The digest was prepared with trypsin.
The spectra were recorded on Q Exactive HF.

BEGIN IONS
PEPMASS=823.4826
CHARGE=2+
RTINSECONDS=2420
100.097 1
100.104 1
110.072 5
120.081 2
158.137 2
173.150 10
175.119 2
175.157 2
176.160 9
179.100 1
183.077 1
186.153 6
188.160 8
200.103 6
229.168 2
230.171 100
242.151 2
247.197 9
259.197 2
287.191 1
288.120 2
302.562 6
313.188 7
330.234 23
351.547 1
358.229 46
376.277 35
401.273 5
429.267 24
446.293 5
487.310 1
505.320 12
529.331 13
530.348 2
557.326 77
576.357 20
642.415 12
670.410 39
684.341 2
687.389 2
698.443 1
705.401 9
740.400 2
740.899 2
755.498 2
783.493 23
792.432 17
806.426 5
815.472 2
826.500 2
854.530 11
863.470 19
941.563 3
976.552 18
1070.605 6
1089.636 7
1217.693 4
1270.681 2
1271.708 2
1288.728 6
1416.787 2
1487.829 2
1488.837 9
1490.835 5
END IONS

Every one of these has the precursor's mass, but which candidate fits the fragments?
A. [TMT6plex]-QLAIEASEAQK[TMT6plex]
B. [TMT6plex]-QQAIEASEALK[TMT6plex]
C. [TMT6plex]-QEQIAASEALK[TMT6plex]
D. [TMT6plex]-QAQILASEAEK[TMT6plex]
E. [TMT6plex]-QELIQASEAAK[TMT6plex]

Answer: D

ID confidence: high
Peak labels:
230.171: tag ion
557.326: b3
358.229: b1
670.410: b4
376.277: y1
429.267: b2
783.493: b5
330.234: a1
576.357: y3
863.470: y6
976.552: y7
792.432: y5
529.331: a3
505.320: y2
642.415: a4
854.530: b6
705.401: y4
313.188: int. AQI
1089.636: y8
1070.605: b8
1288.728: y10
200.103: int. AQ
401.273: a2
1217.693: y9
941.563: b7
1270.681: b10
755.498: a5
1271.708: y10-NH3
687.389: y4-H2O
288.120: int. ASE
242.151: int. QI
487.310: y2-H2O